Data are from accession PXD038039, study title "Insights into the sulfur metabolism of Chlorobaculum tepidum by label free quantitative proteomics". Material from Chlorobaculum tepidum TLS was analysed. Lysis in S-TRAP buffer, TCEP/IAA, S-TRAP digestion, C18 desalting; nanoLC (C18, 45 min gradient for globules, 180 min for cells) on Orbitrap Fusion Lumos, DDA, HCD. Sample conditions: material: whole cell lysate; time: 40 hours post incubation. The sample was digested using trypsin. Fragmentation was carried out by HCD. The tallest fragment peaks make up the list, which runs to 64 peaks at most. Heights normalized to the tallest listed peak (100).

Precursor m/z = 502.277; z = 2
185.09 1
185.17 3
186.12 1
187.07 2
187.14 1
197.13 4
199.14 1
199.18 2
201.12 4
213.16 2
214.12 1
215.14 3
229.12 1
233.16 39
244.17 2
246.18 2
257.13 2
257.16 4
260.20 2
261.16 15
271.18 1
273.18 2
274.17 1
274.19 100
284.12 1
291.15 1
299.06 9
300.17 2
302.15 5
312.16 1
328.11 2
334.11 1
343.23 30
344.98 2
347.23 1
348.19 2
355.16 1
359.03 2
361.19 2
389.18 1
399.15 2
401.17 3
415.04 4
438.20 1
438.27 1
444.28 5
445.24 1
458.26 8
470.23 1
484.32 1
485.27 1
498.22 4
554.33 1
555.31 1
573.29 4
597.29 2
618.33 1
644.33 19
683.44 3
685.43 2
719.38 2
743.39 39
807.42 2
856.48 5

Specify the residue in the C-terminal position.
That is lysine (K).

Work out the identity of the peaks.
y2 at 246.18, y3 at 343.23, y4 at 458.26, y5 at 573.29, y6 at 644.33, y7 at 743.39, y8 at 856.48, b2 at 261.16, a2 at 233.16, internal-LV-CO at 185.17, internal-AD at 187.07, internal-PV at 197.13, internal-LV at 213.16, internal-DPV at 312.16, internal-DDP at 328.11, internal-ADDP at 399.15, internal-VADD at 401.17

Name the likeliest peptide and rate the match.
FLVADDPVK [very high]